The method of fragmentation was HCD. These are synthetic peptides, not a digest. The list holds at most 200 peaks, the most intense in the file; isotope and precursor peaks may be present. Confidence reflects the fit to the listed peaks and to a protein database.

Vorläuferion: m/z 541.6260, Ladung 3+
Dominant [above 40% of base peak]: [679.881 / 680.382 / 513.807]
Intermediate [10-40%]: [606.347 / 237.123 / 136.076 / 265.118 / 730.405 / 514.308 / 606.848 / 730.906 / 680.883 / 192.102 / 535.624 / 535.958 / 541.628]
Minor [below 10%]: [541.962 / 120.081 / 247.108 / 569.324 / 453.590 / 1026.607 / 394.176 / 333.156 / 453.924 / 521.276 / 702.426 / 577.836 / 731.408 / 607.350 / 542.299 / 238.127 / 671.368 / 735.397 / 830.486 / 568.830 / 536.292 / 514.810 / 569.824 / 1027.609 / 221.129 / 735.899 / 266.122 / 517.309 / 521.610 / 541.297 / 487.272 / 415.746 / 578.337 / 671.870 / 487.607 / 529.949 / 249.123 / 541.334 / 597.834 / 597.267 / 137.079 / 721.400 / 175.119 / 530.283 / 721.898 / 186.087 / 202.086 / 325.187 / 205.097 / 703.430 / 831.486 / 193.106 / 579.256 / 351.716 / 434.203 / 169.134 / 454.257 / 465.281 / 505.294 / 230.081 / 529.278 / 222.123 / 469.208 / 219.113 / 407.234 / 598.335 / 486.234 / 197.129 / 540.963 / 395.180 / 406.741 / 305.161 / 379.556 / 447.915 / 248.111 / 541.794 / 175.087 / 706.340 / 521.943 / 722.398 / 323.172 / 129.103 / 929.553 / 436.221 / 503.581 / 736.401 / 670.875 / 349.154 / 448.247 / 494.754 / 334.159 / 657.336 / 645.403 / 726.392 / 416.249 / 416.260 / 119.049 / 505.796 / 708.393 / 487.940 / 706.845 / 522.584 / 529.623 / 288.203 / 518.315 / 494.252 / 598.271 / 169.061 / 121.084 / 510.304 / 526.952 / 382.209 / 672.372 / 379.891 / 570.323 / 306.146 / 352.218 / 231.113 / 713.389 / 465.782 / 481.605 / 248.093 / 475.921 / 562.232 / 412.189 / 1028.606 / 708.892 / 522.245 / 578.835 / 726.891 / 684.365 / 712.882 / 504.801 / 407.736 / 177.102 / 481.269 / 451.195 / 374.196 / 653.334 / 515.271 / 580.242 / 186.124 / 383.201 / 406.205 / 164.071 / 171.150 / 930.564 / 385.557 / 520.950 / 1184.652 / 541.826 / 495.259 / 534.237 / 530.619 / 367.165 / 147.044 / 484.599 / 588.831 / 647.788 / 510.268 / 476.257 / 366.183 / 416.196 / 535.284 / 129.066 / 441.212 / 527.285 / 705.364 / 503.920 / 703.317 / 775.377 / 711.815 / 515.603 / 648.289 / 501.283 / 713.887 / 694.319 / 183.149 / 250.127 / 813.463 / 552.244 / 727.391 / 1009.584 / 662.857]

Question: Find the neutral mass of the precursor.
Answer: Subtract 1.00728 from the m/z and multiply the result by 3: 1621.856 Da.

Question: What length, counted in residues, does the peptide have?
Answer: 14 amino acid residues.

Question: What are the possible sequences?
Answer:
1. YTFGQPVQGKTQIR - very high

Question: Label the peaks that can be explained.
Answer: 120.081 -> F immonium | 121.084 -> F immonium isotope | 136.076 -> Y immonium | 137.079 -> Y immonium isotope | 169.134 -> PV-CO internal | 175.119 -> y1 | 177.102 -> FG-CO internal | 186.087 -> GQ internal | 186.124 -> GK internal | 197.129 -> PV internal | 205.097 -> FG internal | 221.129 -> TF-CO internal | 231.113 -> TF-H2O internal | 237.123 -> a2 | 238.127 -> a2 isotope | 247.108 -> b2-H2O | 248.111 -> b2-H2O isotope | 249.123 -> TF internal | 250.127 -> TF internal isotope | 265.118 -> b2 | 266.122 -> b2 isotope | 288.203 -> y2 | 306.146 -> TFG internal | 325.187 -> QPV internal | 333.156 -> FGQ internal | 334.159 -> FGQ internal isotope | 351.716 -> y6++ | 352.218 -> y6++ isotope | 382.209 -> GQPV internal | 394.176 -> b3-H2O | 395.180 -> b3-H2O isotope | 406.741 -> y7-H2O++ | 407.234 -> y7-NH3++ | 407.736 -> y7-NH3++ isotope | 412.189 -> b3 | 415.746 -> y7++ | 416.249 -> y7++ isotope | 416.260 -> y3 | 434.203 -> TFGQ internal | 441.212 -> a4 | 451.195 -> b4-H2O | 453.590 -> y12+++ | 453.924 -> y12+++ isotope | 454.257 -> y12+++ 2nd isotope | 465.281 -> y8++ | 465.782 -> y8++ isotope | 469.208 -> b4 | 487.272 -> y13+++ | 487.607 -> y13+++ isotope | 487.940 -> y13+++ 2nd isotope | 504.801 -> y9-H2O++ | 505.294 -> y9-NH3++ | 505.796 -> y9-NH3++ isotope | 510.304 -> PVQGK internal | 513.807 -> y9++ | 514.308 -> y9++ isotope | 514.810 -> y9++ 2nd isotope | 517.309 -> y4 | 518.315 -> y4 isotope | 535.624 -> prec-H2O+++ | 535.958 -> prec-H2O+++ isotope | 536.292 -> prec-H2O+++ 2nd isotope | 541.628 -> prec+++ | 541.962 -> prec+++ isotope | 542.299 -> prec+++ 2nd isotope | 568.830 -> y10-H2O++ | 569.324 -> y10-NH3++ | 569.824 -> y10-NH3++ isotope | 570.323 -> y10-NH3++ 2nd isotope | 577.836 -> y10++ | 578.337 -> y10++ isotope | 578.835 -> y10++ 2nd isotope | 579.256 -> b5-H2O | 580.242 -> b5-NH3 | 597.267 -> b5 | 597.834 -> y11-NH3++ | 598.271 -> b5 isotope | 598.335 -> y11-NH3++ isotope | 606.347 -> y11++ | 606.848 -> y11++ isotope | 607.350 -> y11++ 2nd isotope | 645.403 -> y5 | 670.875 -> y12-H2O++ | 671.368 -> y12-NH3++ | 671.870 -> y12-NH3++ isotope | 672.372 -> y12-NH3++ 2nd isotope | 679.881 -> y12++ | 680.382 -> y12++ isotope | 680.883 -> y12++ 2nd isotope | 694.319 -> b6 | 702.426 -> y6 | 703.430 -> y6 isotope | 721.400 -> y13-H2O++ | 721.898 -> y13-H2O++ isotope | 722.398 -> y13-H2O++ 2nd isotope | 730.405 -> y13++ | 730.906 -> y13++ isotope | 731.408 -> y13++ 2nd isotope | 775.377 -> b7-H2O | 813.463 -> y7-NH3 | 830.486 -> y7 | 831.486 -> y7 isotope | 929.553 -> y8 | 930.564 -> y8 isotope | 1009.584 -> y9-NH3 | 1026.607 -> y9 | 1027.609 -> y9 isotope | 1028.606 -> y9 2nd isotope